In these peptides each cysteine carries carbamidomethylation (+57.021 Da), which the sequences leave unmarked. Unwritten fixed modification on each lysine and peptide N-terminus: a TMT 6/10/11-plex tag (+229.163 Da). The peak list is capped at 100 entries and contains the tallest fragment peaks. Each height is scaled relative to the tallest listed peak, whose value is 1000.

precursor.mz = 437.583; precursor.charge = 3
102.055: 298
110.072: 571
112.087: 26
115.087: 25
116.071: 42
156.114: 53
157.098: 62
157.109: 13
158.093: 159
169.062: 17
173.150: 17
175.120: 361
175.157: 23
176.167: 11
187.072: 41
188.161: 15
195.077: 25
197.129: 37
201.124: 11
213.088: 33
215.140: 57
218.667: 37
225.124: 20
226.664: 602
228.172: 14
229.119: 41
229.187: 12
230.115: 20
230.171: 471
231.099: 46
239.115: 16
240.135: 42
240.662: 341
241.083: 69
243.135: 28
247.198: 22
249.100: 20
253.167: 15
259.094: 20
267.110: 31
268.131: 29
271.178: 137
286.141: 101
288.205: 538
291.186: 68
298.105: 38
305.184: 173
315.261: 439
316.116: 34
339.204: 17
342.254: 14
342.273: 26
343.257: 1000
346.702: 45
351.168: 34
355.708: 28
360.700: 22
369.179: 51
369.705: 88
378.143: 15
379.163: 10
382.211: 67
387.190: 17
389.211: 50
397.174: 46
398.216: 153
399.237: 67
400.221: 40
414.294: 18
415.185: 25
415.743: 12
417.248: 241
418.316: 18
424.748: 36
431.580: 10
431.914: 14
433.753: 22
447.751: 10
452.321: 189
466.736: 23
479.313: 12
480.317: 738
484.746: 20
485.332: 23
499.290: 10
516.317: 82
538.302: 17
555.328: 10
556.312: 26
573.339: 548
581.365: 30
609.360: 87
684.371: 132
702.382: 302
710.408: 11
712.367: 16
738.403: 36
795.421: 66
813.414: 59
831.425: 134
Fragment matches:
102.055	imm(E)
110.072	imm(H)
112.087	imm(R-NH3)
157.098	int GV
157.109	y1-H2O
158.093	y1-NH3
169.062	int EG-H2O
175.120	y1
187.072	int EG
201.124	int VE-CO
215.140	int EL-CO
225.124	int EL-H2O
229.119	int VE
230.171	intact tag
231.099	int EE-CO
239.115	int HE-CO
240.662	b2 2+
241.083	int EE-H2O
243.135	int EL
249.100	int HE-H2O
259.094	int EE
267.110	int HE
268.131	int EGV-H2O
271.178	y2-NH3
286.141	int EGV
288.205	y2
298.105	int EEG-H2O
305.184	b3 2+
315.261	a1
316.116	int EEG
343.257	b1
360.700	b4-H2O 2+
369.705	b4 2+
389.211	b5-H2O 2+
398.216	b5 2+
399.237	y3-H2O
400.221	y3-NH3
415.185	int EEGV
417.248	y3
431.580	precursor-H2O 3+
431.914	precursor-H2O 3+ M+1
447.751	b6 2+
452.321	a2
480.317	b2
484.746	y8 2+
499.290	y4-NH3
516.317	y4
555.328	y5-H2O
556.312	y5-NH3
573.339	y5
581.365	a3
609.360	b3
684.371	y6-H2O
702.382	y6
710.408	a4
738.403	b4
795.421	b5
813.414	y7-H2O
831.425	y7
Peptide call: IHEEGVELR
Assignment confidence: confident
Modifications: only the fixed ones
Chemical formula: C54[13C]4H96N15[15N]O18
Calculated mass: 1309.7193 Da
Matched intensity: 83%
Source protein: Ferredoxin (Dhaf_4322, B8FUQ7)
Taxon: Desulfitobacterium hafniense
Precursor neutral mass: 1309.727 Da

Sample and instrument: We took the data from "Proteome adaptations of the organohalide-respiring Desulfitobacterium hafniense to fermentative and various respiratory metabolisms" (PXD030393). Organism(s): Desulfitobacterium hafniense DCB-2. Experimental condition: strain: DCB-2; material: cells; extract: OFF-Gel peptide fraction; fraction: 03. Digest: trypsin. Instrument and fragmentation method: Orbitrap Fusion Lumos, HCD.